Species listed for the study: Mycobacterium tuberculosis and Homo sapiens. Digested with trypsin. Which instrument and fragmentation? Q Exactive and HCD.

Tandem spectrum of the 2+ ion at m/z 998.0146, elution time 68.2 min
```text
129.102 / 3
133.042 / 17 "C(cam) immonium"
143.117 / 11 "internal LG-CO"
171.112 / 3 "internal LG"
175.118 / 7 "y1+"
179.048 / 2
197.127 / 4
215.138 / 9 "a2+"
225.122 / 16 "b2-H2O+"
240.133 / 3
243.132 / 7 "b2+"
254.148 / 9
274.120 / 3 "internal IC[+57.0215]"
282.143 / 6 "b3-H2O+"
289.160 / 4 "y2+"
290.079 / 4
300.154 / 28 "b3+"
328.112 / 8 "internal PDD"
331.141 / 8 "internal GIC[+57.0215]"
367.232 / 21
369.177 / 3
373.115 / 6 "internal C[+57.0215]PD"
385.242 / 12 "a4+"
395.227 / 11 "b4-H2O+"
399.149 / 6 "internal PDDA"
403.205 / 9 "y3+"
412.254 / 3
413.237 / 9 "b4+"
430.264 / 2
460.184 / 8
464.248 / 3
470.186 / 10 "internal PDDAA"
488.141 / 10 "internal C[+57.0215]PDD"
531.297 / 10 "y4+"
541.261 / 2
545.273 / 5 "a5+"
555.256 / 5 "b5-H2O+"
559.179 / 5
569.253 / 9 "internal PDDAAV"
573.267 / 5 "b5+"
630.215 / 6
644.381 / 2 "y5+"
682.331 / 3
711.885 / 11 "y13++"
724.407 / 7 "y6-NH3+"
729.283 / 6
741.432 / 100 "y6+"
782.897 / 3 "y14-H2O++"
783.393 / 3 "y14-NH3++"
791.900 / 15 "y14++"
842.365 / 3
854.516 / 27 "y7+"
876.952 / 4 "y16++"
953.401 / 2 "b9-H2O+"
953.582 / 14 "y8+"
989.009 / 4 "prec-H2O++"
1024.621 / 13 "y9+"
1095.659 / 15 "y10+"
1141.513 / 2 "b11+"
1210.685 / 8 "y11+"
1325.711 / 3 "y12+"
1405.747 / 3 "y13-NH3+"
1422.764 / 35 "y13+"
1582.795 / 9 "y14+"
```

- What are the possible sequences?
  - ELGIC[+57.0215]PDDAAVIPIKNNR 0.99

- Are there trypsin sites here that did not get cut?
  1; cleavage was missed after K15.

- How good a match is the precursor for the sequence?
  Expected m/z 998.0200; deviation -5.4 ppm.

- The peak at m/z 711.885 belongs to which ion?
  The ion y13++ accounts for m/z 711.885: the last 13 residues (PDDAAVIPIKNNR), charge 2+.

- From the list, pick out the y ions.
  y1, y2, y3, y4, y5, y6, y7, y8, y9, y10, y11, y12, y13, y14 and y16.